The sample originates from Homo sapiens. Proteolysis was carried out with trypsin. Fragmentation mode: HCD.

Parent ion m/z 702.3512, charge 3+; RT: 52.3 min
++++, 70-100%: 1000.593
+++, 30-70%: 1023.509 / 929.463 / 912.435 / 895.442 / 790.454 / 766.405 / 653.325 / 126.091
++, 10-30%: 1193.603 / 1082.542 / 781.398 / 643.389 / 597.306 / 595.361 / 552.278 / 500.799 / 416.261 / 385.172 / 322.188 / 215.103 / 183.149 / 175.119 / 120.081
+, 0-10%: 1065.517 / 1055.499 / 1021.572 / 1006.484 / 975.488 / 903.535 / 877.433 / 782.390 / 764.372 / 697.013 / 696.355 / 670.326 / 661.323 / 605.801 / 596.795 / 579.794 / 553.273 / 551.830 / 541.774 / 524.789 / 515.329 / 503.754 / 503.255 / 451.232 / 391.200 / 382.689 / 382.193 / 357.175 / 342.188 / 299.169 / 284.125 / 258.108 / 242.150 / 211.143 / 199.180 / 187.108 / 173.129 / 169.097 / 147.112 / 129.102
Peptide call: QGRPLNDMK(ac)QELTTEFR
Estimated confidence: 0.99
Modified residues: acetylation on K9 | Formula: C89H145N27O30S | Monoisotopic mass: 2104.0371 Da | Explained intensity: 55% | Backbone bonds with an ion: 11 of 16 | Protein match: Interferon epsilon (IFNE, Q86WN2) | Residues: 189-205 | Organism: Homo sapiens | Measured neutral mass: 2104.032 Da
Assigned peaks: y1 (175.119), y2 (322.188), y3 (451.232), y4 (552.278), y5 (653.325), y6 (766.405), y7 (895.442), y8 (1023.509), y9 (1193.603), y9++ (597.306), b3 (342.188), b7 (781.398), b7++ (391.200), b8 (912.435), b9 (1082.542), b9++ (541.774), b10++ (605.801), b11++ (670.326), y7-H2O (877.433), y8-NH3 (1006.484), y8-H2O++ (503.255), b7-NH3 (764.372), b7-H2O++ (382.193), b7-NH3++ (382.689), b9-NH3 (1065.517), b10-H2O++ (596.795), b11-H2O++ (661.323), p-H2O+++ (696.355), internal PL-CO (183.149), internal PL (211.143), internal QE (258.108), internal K(ac)Q (299.169), F immonium (120.081), K(ac)-NH3 immonium (126.091), y8-H2O++ iso1 (503.754)